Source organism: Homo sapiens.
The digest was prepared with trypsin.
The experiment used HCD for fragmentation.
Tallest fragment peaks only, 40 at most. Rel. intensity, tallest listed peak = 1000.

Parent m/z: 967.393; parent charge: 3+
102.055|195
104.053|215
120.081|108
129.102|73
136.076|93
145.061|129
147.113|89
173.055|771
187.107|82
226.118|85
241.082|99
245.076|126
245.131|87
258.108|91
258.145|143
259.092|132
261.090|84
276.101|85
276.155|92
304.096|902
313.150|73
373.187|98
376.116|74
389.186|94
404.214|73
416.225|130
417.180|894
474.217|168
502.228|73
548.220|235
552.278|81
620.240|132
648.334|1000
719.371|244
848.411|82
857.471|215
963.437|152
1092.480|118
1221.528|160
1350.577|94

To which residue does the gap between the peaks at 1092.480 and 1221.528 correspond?
The residue mass of glutamate (E) is 129.043, which matches the gap of 129.048.

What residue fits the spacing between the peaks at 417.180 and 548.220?
Observed difference: 131.040. Matching residue: methionine (M). Residue mass: 131.040.

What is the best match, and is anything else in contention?
[Carbamyl]-EMLMEDVGSEEEQEEEDEAPFQEK
Reliability: 99%
Competing matches: none found

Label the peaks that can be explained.
147.11 y1
276.16 y2
404.21 y3
648.33 y5
719.37 y6
848.41 y7
963.44 y8
1092.48 y9
1221.53 y10
1350.58 y11
173.06 b1
304.10 b2
417.18 b3
548.22 b4
129.10 y1-H2O
258.15 y2-H2O
145.06 a1
276.10 a2
389.19 a3
241.08 EE-H2O internal
245.08 ED internal
245.13 ML internal
258.11 EQ internal
259.09 EE internal
261.09 ME internal
373.19 PFQ internal
376.12 MED internal
502.23 PFQE internal
102.06 imm E
104.05 imm M
120.08 imm F